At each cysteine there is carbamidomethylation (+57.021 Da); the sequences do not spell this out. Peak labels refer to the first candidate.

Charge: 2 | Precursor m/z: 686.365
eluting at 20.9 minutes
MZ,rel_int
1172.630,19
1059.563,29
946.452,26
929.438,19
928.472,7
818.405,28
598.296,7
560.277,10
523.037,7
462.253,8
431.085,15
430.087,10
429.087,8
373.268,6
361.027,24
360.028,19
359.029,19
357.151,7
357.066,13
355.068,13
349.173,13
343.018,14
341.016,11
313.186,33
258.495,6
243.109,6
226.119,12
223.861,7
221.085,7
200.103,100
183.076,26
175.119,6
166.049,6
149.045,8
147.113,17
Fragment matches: {"y1 +K": 147.113, "y3 +SD": 349.173, "y4 +I": 462.253, "y7 +NNQ": 818.405, "y8 +Q": 946.452, "y10 +II": 1172.630, "b2 +AQ": 200.103, "b3 +I": 313.186, "y8-NH3": 929.438, "b2-NH3": 183.076, "internal QN": 243.109, "internal QNN": 357.151}
Peptide: AQIIQNNQISDK, 0.99
Mods: none
Molecular formula: C57H98N18O21
Cleavage: one end was not made by the enzyme
Order taken from the database: A1-Q2, N6-Q8, S10-D11

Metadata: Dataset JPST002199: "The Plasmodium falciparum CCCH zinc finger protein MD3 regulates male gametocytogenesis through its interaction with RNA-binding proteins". BioID proximity labelling in gametocytes, streptavidin enrichment of biotinylated proteins, then LC-MS/MS proteomics. Recorded for this sample: organism: Plasmodium falciparum. Digested with trypsin. Fragmentation = HCD.